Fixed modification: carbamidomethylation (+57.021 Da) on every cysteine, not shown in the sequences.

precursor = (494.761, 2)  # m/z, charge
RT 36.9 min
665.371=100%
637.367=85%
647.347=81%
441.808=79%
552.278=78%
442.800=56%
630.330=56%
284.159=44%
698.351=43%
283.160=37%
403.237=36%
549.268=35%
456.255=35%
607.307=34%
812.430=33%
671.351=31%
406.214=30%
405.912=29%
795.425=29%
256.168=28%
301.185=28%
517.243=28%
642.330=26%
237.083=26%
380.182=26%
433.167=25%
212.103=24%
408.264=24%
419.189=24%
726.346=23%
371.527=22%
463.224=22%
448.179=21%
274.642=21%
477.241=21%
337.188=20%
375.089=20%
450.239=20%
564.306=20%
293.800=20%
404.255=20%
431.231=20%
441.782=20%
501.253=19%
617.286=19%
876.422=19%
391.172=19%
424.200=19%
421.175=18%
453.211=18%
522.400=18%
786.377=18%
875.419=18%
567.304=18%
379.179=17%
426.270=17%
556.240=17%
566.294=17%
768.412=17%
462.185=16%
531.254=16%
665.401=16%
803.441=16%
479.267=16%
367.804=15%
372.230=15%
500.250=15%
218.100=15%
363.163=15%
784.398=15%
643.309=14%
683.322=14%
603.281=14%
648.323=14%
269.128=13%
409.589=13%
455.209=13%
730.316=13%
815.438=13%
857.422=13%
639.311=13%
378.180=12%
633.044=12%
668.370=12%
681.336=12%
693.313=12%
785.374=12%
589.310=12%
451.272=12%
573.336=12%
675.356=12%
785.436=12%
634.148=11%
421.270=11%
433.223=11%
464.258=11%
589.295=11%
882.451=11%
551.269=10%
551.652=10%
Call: IGPNPSVFSA - confident, 99%
Modifications: none
Explained intensity: 21%
Bond coverage: 6 of 9
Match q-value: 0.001
Taxon: Brucella abortus
Observed mass: 987.507 Da
Order not shown by the fragments: G2-N4, S9-A10
Peak assignments: 607.307 -> y6; 875.419 -> y9; 479.267 -> b5; 566.294 -> b6; 665.371 -> b7; 812.430 -> b8; 589.295 -> y6-H2O; 857.422 -> y9-H2O; 549.268 -> b6-NH3; 647.347 -> b7-H2O; 648.323 -> b7-NH3; 882.451 -> b9-NH3; 637.367 -> a7; 876.422 -> y9 iso1

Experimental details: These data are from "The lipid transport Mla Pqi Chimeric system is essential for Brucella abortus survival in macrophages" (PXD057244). Organism(s): Brucella abortus. Experimental condition: material: cell lysate; extract: Strep-tag affinity pull-down of MpcA (MagStrep XT beads). Digestion enzyme: trypsin. Mass spectrometer: timsTOF Pro.